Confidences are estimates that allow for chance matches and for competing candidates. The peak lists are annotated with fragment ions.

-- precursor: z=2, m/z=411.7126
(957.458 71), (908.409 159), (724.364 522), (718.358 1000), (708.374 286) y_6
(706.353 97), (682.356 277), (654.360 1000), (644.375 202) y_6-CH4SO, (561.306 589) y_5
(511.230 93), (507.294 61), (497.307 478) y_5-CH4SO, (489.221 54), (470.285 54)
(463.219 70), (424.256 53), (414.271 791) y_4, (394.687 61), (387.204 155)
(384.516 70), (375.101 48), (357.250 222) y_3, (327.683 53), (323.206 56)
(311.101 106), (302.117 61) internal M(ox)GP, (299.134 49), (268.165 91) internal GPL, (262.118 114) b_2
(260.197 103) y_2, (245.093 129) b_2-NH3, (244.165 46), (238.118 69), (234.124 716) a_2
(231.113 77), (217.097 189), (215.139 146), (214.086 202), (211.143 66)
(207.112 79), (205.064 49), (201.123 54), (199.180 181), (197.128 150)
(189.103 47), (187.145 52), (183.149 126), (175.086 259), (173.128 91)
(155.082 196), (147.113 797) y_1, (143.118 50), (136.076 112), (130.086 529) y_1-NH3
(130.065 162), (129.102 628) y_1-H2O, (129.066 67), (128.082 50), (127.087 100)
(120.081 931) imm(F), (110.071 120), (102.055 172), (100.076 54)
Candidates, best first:
1. NFM(ox)GPLK [confident]
Modifications: oxidation on M3
Monoisotopic mass: 821.4106 Da
Mass error: +0.1 ppm
Explained intensity: 49%
Protein match: Large ribosomal subunit protein uL3 (rpl3, A0A2R8Q924)
Protein positions: 387-393
Protein's organism: Danio rerio
Measured neutral mass: 821.411 Da
Residues the ladder does not order: none

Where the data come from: Derived from Danio rerio. 25 larval heads lysed in LYSE buffer with beads and sonication; iST kit (PreOmics) digestion; C18 nano-LC (Ultimate 3000 RSLCnano) on Q Exactive, HCD; MaxQuant label-free quantification. The sample: material: larval heads. The digestion used trypsin. Spectra from Q Exactive. The software merged each recognised isotope cluster into one peak at charge 1.